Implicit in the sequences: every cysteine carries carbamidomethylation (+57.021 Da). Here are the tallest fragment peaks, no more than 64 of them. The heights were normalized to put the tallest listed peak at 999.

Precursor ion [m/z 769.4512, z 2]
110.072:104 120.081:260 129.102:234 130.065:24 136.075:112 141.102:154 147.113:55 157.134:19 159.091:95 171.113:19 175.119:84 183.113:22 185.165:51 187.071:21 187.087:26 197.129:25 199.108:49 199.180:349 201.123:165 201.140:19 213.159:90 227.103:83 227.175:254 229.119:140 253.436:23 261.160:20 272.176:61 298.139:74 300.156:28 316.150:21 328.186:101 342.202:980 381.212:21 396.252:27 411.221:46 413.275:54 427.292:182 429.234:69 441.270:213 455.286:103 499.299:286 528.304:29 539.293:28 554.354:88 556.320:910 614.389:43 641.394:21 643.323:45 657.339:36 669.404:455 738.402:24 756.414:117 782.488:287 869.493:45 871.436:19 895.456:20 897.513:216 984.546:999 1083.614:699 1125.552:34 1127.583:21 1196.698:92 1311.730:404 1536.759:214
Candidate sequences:
1. ILDIVSDLIGPNIR | 0.99
Mods: none
Formula: C69H120N18O21
Theoretical neutral mass: 1536.8875 Da
Mass error: +0.2 ppm
Intensity explained: 79%
Cleavages seen: 10 of 13
Source protein: Phytanoyl-CoA dioxygenase (NEMVEDRAFT_v1g238707, A7RJA0)
Location: 138-151
Protein's organism: Nematostella vectensis
Explained peaks:
m/z 171.113: internal IG
m/z 175.119: y1
m/z 185.165: internal IV-CO
m/z 199.180: a2
m/z 201.123: internal LD-CO
m/z 213.159: internal IV
m/z 227.175: b2
m/z 229.119: internal LD
m/z 298.139: internal SDL-H2O
m/z 316.150: internal SDL
m/z 328.186: internal DIV
m/z 342.202: b3
m/z 427.292: a4
m/z 429.234: internal SDLI
m/z 441.270: internal LDIV
m/z 455.286: b4
m/z 499.299: y4
m/z 539.293: y5-NH3
m/z 554.354: b5
m/z 556.320: y5
m/z 669.404: y6
m/z 738.402: b7-H2O
m/z 756.414: b7
m/z 782.488: y7
m/z 869.493: b8
m/z 897.513: y8
m/z 984.546: y9
m/z 1083.614: y10
m/z 1196.698: y11
m/z 1311.730: y12

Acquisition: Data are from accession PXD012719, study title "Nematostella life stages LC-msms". This one is from Nematostella vectensis. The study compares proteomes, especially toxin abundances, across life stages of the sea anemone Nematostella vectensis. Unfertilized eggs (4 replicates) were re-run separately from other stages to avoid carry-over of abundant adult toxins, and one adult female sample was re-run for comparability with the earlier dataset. Protease used: trypsin. MS instrument: Q Exactive. Where isotope peaks gave a fragment's charge, it was converted to its singly charged m/z.